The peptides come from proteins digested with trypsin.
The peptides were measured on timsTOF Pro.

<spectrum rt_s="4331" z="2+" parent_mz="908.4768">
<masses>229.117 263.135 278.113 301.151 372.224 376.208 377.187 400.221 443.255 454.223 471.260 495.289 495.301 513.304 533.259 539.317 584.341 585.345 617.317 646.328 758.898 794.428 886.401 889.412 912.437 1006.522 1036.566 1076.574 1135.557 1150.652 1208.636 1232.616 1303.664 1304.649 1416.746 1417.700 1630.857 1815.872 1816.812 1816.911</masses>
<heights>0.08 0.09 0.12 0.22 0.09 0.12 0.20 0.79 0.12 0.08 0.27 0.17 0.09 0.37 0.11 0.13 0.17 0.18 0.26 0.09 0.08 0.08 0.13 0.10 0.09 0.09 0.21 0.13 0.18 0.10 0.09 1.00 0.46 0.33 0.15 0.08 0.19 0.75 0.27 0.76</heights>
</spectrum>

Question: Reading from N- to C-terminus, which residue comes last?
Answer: Lysine, K.

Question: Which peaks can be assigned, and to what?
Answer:
mz,ion
301.151,b_3
372.224,a_4
400.221,b_4
495.289,b_5-H2O
513.304,b_5
533.259,y_5
584.341,b_6
646.328,y_6
1006.522,y_9
1135.557,y_10
1232.616,y_11
1303.664,y_12
1416.746,y_13

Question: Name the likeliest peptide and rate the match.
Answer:
1. SVNVIAPENVFIEEGAK [99%]

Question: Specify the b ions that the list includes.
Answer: b3, b4, b5 and b6.